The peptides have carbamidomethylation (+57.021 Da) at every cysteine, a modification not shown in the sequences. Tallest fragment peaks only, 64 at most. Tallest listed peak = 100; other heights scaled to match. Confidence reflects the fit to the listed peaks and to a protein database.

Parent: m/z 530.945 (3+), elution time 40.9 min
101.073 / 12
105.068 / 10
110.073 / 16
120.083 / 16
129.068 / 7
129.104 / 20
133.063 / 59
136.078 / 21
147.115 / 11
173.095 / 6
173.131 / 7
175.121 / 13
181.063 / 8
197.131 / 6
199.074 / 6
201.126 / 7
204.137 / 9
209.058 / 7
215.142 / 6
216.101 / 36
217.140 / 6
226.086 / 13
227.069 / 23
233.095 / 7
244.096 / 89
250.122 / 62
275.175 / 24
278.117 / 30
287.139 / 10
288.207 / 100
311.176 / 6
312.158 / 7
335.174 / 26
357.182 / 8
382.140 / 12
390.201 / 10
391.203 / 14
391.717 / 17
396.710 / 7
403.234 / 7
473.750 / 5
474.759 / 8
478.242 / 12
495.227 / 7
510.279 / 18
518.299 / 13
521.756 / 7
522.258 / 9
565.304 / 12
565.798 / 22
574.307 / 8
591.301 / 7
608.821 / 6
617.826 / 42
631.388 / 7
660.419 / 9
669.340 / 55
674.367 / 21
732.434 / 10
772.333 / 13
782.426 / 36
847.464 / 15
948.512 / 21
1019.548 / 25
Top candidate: DQLSQATDTIKDAGK [almost certain, 99%]
Elemental formula: C65H111N19O27
Theoretical neutral mass: 1589.7897 Da
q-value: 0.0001
Measured neutral mass: 1589.813 Da
Order not shown by the fragments: D1-Q2
Peak identities: b2 = 244.096, y12²⁺ = 617.826, a2 = 216.101, y10 = 1019.548, y3 = 275.175, b2-NH3 = 227.069, y11-NH3²⁺ = 565.798, y13²⁺ = 674.367, y9 = 948.512, y1-H2O = 129.104, y10²⁺ = 510.279, y8 = 847.464, y5 = 518.299, b2-H2O = 226.086, Q immonium = 101.073, y11-H2O²⁺ = 565.304, y1 = 147.115, y7 = 732.434, y4 = 390.201, internal SQA = 287.139, y2 = 204.137, y11²⁺ = 574.307, y9²⁺ = 474.759, b3 = 357.182, y6 = 631.388, y12-H2O²⁺ = 608.821

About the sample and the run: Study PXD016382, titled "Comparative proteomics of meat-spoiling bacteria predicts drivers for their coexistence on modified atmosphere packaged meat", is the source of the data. Sample conditions: material: bacterial cells; medium: meat simulation medium; time: exponential growth phase. Proteins were digested with trypsin. Measured on Q Exactive HF-X (HCD).